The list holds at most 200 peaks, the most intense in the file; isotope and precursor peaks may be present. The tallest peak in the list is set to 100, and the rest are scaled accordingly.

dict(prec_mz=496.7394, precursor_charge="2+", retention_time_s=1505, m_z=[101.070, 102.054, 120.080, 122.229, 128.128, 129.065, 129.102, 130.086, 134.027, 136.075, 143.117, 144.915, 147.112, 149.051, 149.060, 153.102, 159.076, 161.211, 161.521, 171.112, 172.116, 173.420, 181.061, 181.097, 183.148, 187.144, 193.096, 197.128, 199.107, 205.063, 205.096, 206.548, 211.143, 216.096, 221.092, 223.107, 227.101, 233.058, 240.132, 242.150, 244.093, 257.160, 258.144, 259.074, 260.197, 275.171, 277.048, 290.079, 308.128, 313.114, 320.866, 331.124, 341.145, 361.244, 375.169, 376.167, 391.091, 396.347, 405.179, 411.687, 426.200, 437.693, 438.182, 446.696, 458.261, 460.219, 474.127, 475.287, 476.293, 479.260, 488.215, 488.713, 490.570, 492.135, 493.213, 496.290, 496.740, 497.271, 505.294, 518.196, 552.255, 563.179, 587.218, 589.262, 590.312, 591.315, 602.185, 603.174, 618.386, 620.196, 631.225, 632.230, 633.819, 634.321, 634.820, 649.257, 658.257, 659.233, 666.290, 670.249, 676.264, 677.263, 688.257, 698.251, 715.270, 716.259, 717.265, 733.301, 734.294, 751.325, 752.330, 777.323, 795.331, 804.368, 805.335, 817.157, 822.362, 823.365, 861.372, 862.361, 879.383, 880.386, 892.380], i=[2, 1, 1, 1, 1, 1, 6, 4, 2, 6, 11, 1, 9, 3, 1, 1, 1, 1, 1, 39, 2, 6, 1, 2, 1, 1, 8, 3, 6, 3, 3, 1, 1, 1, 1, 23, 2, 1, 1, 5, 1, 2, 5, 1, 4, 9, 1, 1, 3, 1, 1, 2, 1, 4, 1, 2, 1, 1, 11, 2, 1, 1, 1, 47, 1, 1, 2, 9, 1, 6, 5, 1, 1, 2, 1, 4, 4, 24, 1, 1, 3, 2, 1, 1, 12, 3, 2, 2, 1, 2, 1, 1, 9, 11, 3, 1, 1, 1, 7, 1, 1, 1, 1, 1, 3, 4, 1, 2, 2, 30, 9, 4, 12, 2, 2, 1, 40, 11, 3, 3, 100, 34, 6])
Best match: LGAC(+58.01)N(+0.98)NTLK (95%)
Formula: C40H69N11O16S; Precursor mass error: -0.2 ppm; Matched intensity: 57%; Source protein: Antithrombin-III (SERPINC1, P41361); Taxon: Bos taurus; Stretches of unproven order: none
Interpreted peaks:
101.070 internal-GA-CO
129.065 internal-GA
129.102 y_1-H2O
130.086 y_1-NH3
143.117 a_2
147.112 y_1
153.102 b_2-H2O
171.112 b_2
172.116 b_2 M+1
205.063 internal-AC(+58.01)-CO
216.096 internal-NT
233.058 internal-AC(+58.01)
242.150 b_3
260.197 y_2
277.048 internal-C(+58.01)N(+0.98)
290.079 internal-GAC(+58.01)
313.114 internal-N(+0.98)NT-H2O
331.124 internal-N(+0.98)NT
361.244 y_3
376.167 y_6++
391.091 internal-C(+58.01)N(+0.98)N
411.687 y_7++
458.261 y_4-NH3
475.287 y_4
476.293 y_4 M+1
492.135 internal-C(+58.01)N(+0.98)NT
496.740 precursor++
518.196 b_5
590.312 y_5
591.315 y_5 M+1
632.230 b_6
715.270 b_7-H2O
716.259 b_7-NH3
717.265 b_7-NH3 M+1
734.294 y_6-NH3
751.325 y_6
752.330 y_6 M+1
805.335 y_7-NH3
822.362 y_7
823.365 y_7 M+1
861.372 y_8-H2O
862.361 y_8-NH3
879.383 y_8
880.386 y_8 M+1

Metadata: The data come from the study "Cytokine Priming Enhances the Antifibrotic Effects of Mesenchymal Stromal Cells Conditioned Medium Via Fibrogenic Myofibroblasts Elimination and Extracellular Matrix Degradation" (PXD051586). Species: Homo sapiens. The study tests whether conditioned medium from human adipose-derived mesenchymal stromal cells promotes fibrosis resolution in vitro, and whether cytokine priming of the cells enhances this effect. The secreted proteome of resting and cytokine-primed stromal cell conditioned medium from four donors was profiled by label-free LC-MS/MS. The sample: strain: adipose-derived mesenchymal stromal cells; material: conditioned medium; treatment: none (resting); extract: proteins retained on 3 kDa filter. The enzyme used for digestion was trypsin. The peptides were measured on Orbitrap Fusion.